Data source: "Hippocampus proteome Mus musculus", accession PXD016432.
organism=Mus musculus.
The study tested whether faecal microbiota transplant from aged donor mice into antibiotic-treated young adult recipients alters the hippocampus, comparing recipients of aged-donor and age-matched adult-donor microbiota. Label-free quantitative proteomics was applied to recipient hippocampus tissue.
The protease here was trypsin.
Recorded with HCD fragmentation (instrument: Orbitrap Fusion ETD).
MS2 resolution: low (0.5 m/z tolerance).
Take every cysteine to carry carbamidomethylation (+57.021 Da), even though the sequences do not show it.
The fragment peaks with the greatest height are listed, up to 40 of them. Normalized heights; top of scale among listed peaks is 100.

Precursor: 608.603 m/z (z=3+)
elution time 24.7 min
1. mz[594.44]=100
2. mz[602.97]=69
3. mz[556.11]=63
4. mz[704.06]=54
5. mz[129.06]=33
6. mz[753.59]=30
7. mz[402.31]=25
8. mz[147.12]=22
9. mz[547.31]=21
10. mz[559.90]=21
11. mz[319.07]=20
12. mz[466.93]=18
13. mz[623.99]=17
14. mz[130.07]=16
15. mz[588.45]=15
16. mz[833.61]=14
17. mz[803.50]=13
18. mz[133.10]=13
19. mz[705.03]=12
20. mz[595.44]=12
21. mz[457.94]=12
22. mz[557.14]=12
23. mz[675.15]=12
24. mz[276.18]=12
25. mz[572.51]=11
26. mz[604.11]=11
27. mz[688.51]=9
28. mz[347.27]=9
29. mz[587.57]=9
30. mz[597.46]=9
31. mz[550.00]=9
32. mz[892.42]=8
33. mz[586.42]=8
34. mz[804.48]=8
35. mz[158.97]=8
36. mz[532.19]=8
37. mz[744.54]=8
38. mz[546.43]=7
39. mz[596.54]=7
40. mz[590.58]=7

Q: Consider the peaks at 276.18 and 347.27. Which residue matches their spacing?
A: For a gap of 71.09, the match is alanine (A), with residue mass 71.04.

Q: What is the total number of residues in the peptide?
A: The peptide has 16 residues.

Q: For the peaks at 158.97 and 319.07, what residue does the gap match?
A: Here the gap is 160.10, a match for cysteine (C) with carbamidomethylation with its residue mass of 160.03.

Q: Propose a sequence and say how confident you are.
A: [Carbamyl]-DCVCKGEEGAKAEAEK
Certainty: 0.85
Alternative assignments: anything else (prob. 0.15)

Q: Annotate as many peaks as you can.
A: y1 at 147.12, y2 at 276.18, y3 at 347.27, y5 at 547.31, y8 at 803.50, y8++ at 402.31, y9++ at 466.93, y11++ at 559.90, y12++ at 623.99, y13++ at 704.06, y14++ at 753.59, y15++ at 833.61, y15+++ at 556.11, b1 at 158.97, b2 at 319.07, b7 at 892.42, y1-H2O at 129.06, y9-H2O++ at 457.94, y14-H2O++ at 744.54, parent-H2O+++ at 602.97, y8 M+1 at 804.48

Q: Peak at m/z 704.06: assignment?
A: Peak at m/z 704.06, assigned y13++: the last 13 residues (CKGEEGAKAEAEK), charge 2+.

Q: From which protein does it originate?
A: Metallothionein-3 (Mt3, P28184), residues 48 to 63.

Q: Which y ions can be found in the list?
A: y1, y2, y3, y5, y8, y9, y11, y12, y13, y14 and y15.